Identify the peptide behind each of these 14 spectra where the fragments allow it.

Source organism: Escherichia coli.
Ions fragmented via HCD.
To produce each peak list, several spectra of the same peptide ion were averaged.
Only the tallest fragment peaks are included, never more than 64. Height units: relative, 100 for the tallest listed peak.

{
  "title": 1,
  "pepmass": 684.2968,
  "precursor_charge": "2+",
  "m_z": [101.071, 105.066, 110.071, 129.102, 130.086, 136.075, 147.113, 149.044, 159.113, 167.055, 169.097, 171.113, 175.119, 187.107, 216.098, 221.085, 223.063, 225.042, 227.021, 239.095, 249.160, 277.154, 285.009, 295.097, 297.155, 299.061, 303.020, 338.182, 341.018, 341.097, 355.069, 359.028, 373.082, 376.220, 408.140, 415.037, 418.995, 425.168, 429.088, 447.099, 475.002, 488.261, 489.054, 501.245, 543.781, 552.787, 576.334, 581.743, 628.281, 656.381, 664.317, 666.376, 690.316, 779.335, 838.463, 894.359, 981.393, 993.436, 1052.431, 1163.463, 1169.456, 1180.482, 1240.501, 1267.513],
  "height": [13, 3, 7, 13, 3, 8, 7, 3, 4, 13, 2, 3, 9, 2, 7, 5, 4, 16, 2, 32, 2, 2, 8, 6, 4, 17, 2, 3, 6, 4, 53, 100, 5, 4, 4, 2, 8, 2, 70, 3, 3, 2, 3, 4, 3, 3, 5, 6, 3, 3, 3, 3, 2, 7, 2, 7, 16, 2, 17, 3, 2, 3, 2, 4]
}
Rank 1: VSQASDSY[Nitrosyl]YYR, 0.90
Assignments:
- Imm-Q, 101.071
- Imm-Y, 136.075
- a2, 159.113
- b2-H2O, 169.097
- y1, 175.119
- b2, 187.107
- b3-H2O, 297.155
- y2, 338.182
- y3, 501.245
- y9-H2O, 1163.463

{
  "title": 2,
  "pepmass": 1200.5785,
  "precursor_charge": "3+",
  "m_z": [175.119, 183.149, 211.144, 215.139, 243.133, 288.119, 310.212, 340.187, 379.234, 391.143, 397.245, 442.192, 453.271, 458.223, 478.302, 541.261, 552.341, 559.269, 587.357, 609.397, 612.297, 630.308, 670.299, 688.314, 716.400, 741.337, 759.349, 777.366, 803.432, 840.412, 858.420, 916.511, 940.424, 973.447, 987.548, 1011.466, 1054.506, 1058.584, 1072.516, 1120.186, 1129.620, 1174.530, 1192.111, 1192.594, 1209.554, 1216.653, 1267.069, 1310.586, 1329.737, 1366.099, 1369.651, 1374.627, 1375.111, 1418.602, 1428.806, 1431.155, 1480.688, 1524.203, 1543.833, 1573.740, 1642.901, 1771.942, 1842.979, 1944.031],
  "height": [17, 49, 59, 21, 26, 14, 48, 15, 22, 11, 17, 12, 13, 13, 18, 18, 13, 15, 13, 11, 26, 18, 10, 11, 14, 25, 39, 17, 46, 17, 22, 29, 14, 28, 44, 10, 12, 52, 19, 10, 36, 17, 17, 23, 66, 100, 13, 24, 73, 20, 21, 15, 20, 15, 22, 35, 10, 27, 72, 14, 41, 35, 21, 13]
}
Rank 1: LEPIVSVLQ[Deamidated]SDPEQFEQLKEDYAYSQQMQR, 0.90
Assignments:
- y1, 175.119
- a2, 215.139
- b2, 243.133
- int. PIV, 310.212
- b3, 340.187
- int. PIVS, 397.245
- b4, 453.271
- b5, 552.341
- int. PIVSVL, 609.397
- y6, 777.366
- y7, 940.424
- y8, 1011.466
- y9, 1174.530
- y19^2+, 1209.554
- y20^2+, 1267.069
- y21^2+, 1310.586
- y22-H2O^2+, 1366.099
- y22^2+, 1375.111
- y11, 1418.602

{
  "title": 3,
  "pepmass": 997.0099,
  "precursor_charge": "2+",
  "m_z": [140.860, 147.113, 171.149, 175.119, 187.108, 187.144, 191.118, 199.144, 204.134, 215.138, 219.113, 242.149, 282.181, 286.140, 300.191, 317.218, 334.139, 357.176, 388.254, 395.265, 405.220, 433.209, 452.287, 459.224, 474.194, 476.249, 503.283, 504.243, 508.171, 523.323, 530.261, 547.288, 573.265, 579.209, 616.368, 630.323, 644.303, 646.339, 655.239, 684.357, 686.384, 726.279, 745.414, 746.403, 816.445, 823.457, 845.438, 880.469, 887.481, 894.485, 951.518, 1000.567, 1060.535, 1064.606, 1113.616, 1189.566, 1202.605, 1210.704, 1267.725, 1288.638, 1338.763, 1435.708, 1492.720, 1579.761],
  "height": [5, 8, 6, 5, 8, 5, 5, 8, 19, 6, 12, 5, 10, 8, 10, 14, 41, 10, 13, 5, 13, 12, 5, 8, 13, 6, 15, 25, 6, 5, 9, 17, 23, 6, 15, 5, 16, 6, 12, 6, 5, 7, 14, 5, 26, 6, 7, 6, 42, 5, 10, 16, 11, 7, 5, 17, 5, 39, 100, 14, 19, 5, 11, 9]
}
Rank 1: VVTLSGF[Deamidated]VESQAQAEEAVK, 0.90
Assignments:
- y1, 147.113
- a2, 171.149
- b2, 199.144
- b3-H2O, 282.181
- b3, 300.191
- y3, 317.218
- b4-H2O, 395.265
- y6, 646.339
- y8, 845.438
- y10, 1060.535
- y11, 1189.566
- b12-NH3, 1202.605
- y12, 1288.638

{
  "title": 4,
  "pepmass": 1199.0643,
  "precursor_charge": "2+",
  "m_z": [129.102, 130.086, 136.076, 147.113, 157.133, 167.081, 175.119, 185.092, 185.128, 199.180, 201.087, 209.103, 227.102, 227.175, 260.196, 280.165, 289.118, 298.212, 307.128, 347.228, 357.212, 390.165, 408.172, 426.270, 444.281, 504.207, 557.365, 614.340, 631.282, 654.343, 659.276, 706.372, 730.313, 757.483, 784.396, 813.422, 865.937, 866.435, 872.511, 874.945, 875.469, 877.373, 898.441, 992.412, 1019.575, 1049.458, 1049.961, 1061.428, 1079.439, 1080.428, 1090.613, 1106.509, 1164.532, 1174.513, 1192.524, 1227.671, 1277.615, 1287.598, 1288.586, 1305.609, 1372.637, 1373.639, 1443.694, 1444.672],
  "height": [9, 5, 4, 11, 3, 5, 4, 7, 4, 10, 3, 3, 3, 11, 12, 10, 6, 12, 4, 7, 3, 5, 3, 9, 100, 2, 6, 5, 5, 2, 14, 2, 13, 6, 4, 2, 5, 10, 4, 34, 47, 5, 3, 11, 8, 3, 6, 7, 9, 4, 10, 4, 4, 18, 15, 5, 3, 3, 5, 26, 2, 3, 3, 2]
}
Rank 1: QM[Oxidation]QAECTFTNHAFDSLIPSLK, 0.99
Assignments:
- y1-H2O, 129.102
- y1-NH3, 130.086
- y1, 147.113
- y2, 260.196
- y3, 347.228
- y4-H2O, 426.270
- y4, 444.281
- y5, 557.365
- y11^2+, 614.340
- y7, 757.483
- y8, 872.511
- b9-CH4SO, 992.412
- y9, 1019.575
- y10, 1090.613
- y11, 1227.671

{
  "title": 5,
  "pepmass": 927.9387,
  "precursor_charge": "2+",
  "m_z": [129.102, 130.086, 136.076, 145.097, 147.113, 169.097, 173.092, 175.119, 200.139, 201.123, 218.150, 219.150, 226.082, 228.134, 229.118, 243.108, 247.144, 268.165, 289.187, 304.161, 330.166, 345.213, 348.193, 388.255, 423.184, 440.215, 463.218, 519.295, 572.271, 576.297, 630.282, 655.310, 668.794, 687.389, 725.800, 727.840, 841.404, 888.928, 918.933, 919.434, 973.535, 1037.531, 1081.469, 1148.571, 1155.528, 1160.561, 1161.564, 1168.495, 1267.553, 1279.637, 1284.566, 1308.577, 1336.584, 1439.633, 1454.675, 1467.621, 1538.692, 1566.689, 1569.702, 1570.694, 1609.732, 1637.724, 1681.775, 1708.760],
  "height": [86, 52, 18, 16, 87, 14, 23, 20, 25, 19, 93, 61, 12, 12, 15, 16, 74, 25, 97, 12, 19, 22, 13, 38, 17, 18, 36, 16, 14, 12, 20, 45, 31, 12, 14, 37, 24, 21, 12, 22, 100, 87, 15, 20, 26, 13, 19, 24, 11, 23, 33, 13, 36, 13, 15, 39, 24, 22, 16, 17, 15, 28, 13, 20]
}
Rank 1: ATIDGLENMNSPAMVAAK, carrying a sodium ion in place of a proton (+21.982 Da) at an undetermined site, 0.99
Assignments:
- y1-H2O, 129.102
- y1-NH3, 130.086
- a2, 145.097
- y1, 147.113
- int. PA, 169.097
- b2, 173.092
- y2-H2O, 200.139
- y2-NH3, 201.123
- y2, 218.150
- int. ID, 229.118
- b3-H2O, 268.165
- y3, 289.187
- int. TID, 330.166
- y4, 388.255
- b5-H2O, 440.215
- y5, 519.295
- y7, 687.389
- y14^2+, 727.840
- prec-H2O^2+, 918.933
- prec-NH3^2+, 919.434
- b11, 1168.495
- y12-NH3, 1267.553
- y12, 1284.566
- a13, 1308.577
- b13, 1336.584
- a14, 1439.633
- y14, 1454.675
- b14, 1467.621
- a15, 1538.692
- b15, 1566.689
- y15, 1569.702
- y15 isotope, 1570.694
- a16, 1609.732
- b16, 1637.724
- b17, 1708.760

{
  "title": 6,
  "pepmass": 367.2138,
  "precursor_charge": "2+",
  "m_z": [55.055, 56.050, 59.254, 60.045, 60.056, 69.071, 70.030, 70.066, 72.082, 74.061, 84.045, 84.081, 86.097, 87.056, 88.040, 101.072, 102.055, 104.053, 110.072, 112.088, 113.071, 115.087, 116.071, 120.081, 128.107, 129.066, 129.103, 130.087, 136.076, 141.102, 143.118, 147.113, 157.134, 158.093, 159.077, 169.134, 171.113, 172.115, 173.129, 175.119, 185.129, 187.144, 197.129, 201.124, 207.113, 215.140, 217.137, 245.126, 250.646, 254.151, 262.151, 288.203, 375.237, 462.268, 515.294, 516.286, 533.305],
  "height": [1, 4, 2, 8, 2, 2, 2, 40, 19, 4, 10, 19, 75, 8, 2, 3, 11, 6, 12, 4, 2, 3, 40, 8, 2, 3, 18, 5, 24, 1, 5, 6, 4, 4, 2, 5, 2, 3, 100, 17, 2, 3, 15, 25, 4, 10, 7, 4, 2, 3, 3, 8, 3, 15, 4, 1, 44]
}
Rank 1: SLASLSR, 0.99
Assignments:
- a1, 60.045
- Imm-L/I, 86.097
- Imm-R-NH3, 112.088
- int. LA-CO, 157.134
- y1-NH3, 158.093
- int. AS, 159.077
- a2, 173.129
- y1, 175.119
- int. LA, 185.129
- b2, 201.124
- y2-NH3, 245.126
- b3-H2O, 254.151
- y2, 262.151
- y3, 375.237
- y4, 462.268
- y5-H2O, 515.294
- y5, 533.305

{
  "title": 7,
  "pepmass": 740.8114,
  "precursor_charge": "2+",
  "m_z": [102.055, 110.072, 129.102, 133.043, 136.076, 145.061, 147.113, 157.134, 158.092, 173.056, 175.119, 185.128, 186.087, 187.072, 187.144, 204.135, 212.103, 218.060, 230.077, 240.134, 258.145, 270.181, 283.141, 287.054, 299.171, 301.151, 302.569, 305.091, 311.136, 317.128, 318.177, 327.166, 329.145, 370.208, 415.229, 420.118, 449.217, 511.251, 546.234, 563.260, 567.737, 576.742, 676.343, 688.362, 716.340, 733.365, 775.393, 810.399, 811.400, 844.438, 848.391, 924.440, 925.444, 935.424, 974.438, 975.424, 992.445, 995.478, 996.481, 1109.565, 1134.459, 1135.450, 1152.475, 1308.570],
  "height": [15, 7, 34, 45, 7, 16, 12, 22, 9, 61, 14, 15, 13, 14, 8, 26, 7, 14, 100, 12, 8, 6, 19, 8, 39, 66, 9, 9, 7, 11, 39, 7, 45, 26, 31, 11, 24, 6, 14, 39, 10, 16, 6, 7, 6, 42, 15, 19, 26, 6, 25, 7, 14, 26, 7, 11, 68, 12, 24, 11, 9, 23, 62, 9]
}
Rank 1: [Carbamyl]-EGVC[Carbamidomethyl]GSDGLNMNGK, 0.99
Assignments:
- Imm-E, 102.055
- y1-H2O, 129.102
- Imm-C(cam), 133.043
- a1, 145.061
- y1, 147.113
- b1, 173.056
- y2, 204.135
- int. C[Carbamidomethyl]G, 218.060
- b2, 230.077
- a3, 301.151
- int. C[Carbamidomethyl]GS, 305.091
- b3-H2O, 311.136
- int. GVC[Carbamidomethyl], 317.128
- y3, 318.177
- b3, 329.145
- int. C[Carbamidomethyl]GSD, 420.118
- y4, 449.217
- y5-NH3, 546.234
- y5, 563.260
- y11-H2O^2+, 567.737
- y11^2+, 576.742
- y6, 676.343
- y7-NH3, 716.340
- y7, 733.365
- y8, 848.391
- y9, 935.424
- y10-H2O, 974.438
- y10-NH3, 975.424
- y10, 992.445
- y11-H2O, 1134.459
- y11-NH3, 1135.450
- y11, 1152.475
- y13, 1308.570

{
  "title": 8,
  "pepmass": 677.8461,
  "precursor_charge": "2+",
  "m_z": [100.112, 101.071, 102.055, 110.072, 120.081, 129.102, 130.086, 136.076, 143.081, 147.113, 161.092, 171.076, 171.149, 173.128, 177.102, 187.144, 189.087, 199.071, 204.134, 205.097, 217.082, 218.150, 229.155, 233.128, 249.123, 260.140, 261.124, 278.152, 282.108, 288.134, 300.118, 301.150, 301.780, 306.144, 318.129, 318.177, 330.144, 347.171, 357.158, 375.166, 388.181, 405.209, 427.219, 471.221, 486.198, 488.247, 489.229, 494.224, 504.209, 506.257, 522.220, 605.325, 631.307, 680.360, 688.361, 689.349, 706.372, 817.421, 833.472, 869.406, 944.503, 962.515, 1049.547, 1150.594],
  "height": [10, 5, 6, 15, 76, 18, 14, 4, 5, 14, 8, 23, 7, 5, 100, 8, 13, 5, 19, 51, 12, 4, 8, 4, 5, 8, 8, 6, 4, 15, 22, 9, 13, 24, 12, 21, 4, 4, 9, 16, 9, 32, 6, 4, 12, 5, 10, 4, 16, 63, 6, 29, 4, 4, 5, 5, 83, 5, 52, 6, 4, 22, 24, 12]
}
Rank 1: GFTSEI[Methyl]TVTSNGK, 0.99
Assignments:
- Imm-E, 102.055
- Imm-F, 120.081
- y1-H2O, 129.102
- y1-NH3, 130.086
- y1, 147.113
- int. TS-CO, 161.092
- int. TS-H2O, 171.076
- a2, 177.102
- int. TS, 189.087
- int. SE-H2O, 199.071
- y2, 204.134
- b2, 205.097
- int. SE, 217.082
- int. I[Methyl]T, 229.155
- int. FT, 249.123
- a3, 278.152
- b3-H2O, 288.134
- int. TSE-H2O, 300.118
- y3-NH3, 301.150
- b3, 306.144
- int. TSE, 318.129
- y3, 318.177
- b4-H2O, 375.166
- y4-NH3, 388.181
- y4, 405.209
- y5-H2O, 488.247
- y5-NH3, 489.229
- a5, 494.224
- b5-H2O, 504.209
- y5, 506.257
- b5, 522.220
- y6, 605.325
- b6-H2O, 631.307
- y7-H2O, 688.361
- y7-NH3, 689.349
- y7, 706.372
- y8, 833.472
- y9-H2O, 944.503
- y9, 962.515
- y10, 1049.547
- y11, 1150.594

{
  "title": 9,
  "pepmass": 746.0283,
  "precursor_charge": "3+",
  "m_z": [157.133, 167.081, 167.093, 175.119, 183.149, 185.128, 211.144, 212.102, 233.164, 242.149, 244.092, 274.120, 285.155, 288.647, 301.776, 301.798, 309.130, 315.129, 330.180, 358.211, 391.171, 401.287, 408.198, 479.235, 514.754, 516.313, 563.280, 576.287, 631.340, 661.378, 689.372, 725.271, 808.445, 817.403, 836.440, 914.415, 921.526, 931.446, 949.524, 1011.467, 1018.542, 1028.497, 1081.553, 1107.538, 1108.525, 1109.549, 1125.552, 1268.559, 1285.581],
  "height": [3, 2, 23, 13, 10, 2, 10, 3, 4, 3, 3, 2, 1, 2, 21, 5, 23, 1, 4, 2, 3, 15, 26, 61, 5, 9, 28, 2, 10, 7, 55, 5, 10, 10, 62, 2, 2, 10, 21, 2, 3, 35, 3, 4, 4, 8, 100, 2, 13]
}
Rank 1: [Carboxymethyl]-HNVAPIFIC[Carboxymethyl]PPNADDDLLR, 0.99
Assignments:
- y1, 175.119
- int. NVA, 285.155
- int. PIF, 358.211
- b3-H2O, 391.171
- y3, 401.287
- y9^2+, 514.754
- y4, 516.313
- y10^2+, 563.280
- y5, 631.340
- y7, 817.403
- y8, 931.446
- y9-NH3, 1011.467
- y9, 1028.497
- y10-H2O, 1107.538
- y10-NH3, 1108.525
- y10, 1125.552
- y11-H2O, 1268.559

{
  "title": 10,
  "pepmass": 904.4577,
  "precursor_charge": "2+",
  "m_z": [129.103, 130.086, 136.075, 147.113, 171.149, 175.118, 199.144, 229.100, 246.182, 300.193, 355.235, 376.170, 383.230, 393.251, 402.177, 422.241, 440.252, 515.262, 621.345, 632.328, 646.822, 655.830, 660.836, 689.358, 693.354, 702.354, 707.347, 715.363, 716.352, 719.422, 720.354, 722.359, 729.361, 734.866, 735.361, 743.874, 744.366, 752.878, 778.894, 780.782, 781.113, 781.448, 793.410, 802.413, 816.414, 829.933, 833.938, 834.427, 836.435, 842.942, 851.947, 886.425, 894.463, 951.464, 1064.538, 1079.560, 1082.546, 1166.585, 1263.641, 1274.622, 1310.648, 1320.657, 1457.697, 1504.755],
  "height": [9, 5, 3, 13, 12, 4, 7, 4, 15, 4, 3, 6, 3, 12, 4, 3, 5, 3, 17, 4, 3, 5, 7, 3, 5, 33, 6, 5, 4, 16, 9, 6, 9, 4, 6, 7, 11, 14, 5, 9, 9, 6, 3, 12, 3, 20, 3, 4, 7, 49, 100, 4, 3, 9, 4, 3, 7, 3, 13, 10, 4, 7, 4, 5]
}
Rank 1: VVM[Carbamidomethyl]TGPSKDNTPMFVK, 0.90 / [Carbamidomethyl]-VVMTGPSKDNTPMFVK, 0.10
Assignments, taking the likeliest candidate:
- y1-H2O, 129.103
- y1-NH3, 130.086
- y1, 147.113
- a2, 171.149
- b2, 199.144
- y2, 246.182
- int. PMF, 376.170
- y3, 393.251
- y5, 621.345
- y11^2+, 632.328
- y12^2+, 660.836
- y13-H2O^2+, 702.354
- b7, 729.361
- y7, 836.435
- y8, 951.464
- y9, 1079.560
- y10, 1166.585
- y11, 1263.641
- y12, 1320.657

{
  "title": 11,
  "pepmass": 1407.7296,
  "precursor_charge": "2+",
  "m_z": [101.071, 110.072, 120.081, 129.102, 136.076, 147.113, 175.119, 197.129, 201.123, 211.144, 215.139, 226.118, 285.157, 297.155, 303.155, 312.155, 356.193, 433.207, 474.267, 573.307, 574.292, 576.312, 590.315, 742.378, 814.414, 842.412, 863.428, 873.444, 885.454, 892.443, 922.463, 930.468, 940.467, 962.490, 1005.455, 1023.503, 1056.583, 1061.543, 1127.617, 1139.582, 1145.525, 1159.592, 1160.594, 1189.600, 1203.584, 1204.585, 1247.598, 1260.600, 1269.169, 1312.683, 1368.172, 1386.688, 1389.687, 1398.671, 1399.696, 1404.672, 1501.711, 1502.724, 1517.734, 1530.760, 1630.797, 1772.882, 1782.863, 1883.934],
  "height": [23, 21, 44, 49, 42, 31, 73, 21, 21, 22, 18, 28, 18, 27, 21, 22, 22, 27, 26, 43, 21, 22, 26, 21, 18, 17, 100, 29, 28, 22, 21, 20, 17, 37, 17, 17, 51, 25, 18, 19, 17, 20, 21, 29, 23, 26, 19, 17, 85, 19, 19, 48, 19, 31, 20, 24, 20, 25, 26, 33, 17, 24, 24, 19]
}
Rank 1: YIPQAIAQ[Deamidated]GVAAIIAEAKDEATDGEIR, 0.65 / YIPQ[Deamidated]AIAQGVAAIIAEAKDEATDGEIR, 0.25
Assignments, taking the likeliest candidate:
- Imm-Q, 101.071
- Imm-Y, 136.076
- y1, 175.119
- int. PQA, 297.155
- b3-H2O, 356.193
- y4, 474.267
- b5, 573.307
- y16-H2O^2+, 842.412
- y9, 1005.455
- y11, 1204.585
- y25-H2O^2+, 1260.600
- y13-H2O, 1386.688
- prec-H2O^2+, 1398.671
- y13, 1404.672
- y14, 1517.734
- y15, 1630.797
- y17, 1772.882

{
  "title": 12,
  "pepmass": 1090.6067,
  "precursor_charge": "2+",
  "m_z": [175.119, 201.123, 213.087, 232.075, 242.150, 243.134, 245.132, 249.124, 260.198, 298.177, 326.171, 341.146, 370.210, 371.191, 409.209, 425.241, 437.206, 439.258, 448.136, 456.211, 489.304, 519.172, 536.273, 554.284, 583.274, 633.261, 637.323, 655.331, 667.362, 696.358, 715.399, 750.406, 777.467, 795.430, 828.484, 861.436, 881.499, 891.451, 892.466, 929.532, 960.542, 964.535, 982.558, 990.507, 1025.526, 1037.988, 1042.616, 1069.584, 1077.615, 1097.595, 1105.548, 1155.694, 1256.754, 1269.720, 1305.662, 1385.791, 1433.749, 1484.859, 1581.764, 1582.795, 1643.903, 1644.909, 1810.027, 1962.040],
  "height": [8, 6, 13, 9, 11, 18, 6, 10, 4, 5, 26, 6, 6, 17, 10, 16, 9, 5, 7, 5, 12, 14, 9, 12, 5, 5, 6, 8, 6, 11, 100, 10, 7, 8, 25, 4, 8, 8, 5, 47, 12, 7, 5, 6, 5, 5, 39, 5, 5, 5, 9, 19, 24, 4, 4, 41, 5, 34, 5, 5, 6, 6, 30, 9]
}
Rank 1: LQ[Deamidated]QPDIVETLITLPETQLK, 0.85 / LQQ[Deamidated]PDIVETLITLPETQLK, 0.15
Assignments, taking the likeliest candidate:
- int. PD, 213.087
- int. QL, 242.150
- b2, 243.134
- y2, 260.198
- int. PDI, 326.171
- int. QPD, 341.146
- b3, 371.191
- int. PDIV, 425.241
- int. PETQ, 456.211
- y4, 489.304
- int. PDIVE, 554.284
- b5, 583.274
- int. PDIVET, 655.331
- b6, 696.358
- y6, 715.399
- b7, 795.430
- y7, 828.484
- y8, 929.532
- y17-H2O^2+, 960.542
- b9, 1025.526
- y9, 1042.616
- y10, 1155.694
- y11, 1256.754
- y12, 1385.791
- y13, 1484.859
- y16, 1810.027

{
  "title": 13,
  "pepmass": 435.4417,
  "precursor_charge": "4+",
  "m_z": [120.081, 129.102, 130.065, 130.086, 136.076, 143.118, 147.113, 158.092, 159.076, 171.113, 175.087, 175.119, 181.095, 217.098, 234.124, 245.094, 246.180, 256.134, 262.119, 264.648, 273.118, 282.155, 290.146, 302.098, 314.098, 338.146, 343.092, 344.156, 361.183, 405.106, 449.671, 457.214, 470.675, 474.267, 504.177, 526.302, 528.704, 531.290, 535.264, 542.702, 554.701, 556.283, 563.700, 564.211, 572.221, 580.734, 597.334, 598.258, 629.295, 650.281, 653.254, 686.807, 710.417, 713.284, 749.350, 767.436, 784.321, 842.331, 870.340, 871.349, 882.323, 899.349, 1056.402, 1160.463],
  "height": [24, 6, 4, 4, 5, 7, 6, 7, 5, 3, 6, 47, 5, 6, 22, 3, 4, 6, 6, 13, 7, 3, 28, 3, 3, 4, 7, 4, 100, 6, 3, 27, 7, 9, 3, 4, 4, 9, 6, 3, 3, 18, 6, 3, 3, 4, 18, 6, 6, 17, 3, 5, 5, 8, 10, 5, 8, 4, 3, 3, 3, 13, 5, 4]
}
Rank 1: NFDNM[Carbamidomethyl]REDEGLADR, 0.55 / NFDNMRE[Carbamidomethyl]DEGLADR, 0.10 / NFDNMREDE[Carbamidomethyl]GLADR, 0.10 / NFDNMRED[Carbamidomethyl]EGLADR, 0.05 / another sequence or form, 0.20
Assignments, taking the likeliest candidate:
- Imm-F, 120.081
- int. GL-CO, 143.118
- y1-NH3, 158.092
- int. GL, 171.113
- y1, 175.119
- y3^2+, 181.095
- a2, 234.124
- b2-NH3, 245.094
- b2, 262.119
- y2-NH3, 273.118
- y2, 290.146
- int. DEG, 302.098
- y3-NH3, 344.156
- y3, 361.183
- y4, 474.267
- y5, 531.290

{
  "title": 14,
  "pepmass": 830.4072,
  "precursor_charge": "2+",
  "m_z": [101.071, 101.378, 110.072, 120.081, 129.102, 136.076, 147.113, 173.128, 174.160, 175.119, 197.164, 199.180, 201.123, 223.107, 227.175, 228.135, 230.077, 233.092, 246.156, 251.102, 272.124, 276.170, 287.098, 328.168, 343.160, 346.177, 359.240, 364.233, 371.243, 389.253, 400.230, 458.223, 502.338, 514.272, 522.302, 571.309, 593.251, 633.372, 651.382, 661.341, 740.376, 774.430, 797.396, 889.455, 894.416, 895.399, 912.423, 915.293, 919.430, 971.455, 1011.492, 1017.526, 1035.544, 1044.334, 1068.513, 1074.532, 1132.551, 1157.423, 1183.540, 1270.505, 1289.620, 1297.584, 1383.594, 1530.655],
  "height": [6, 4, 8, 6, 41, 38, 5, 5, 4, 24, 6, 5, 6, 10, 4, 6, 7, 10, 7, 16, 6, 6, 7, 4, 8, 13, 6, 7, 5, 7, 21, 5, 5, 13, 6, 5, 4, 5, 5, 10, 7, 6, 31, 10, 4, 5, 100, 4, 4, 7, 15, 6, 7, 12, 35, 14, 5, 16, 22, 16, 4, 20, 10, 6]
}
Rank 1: GDVAALNVDALTEDQ[Deamidated]K, 0.50 / GDVAALN[Deamidated]VDALTEDQK, 0.35
Assignments, taking the likeliest candidate:
- y1-H2O, 129.102
- y1, 147.113
- b3, 272.124
- b4, 343.160
- b8, 740.376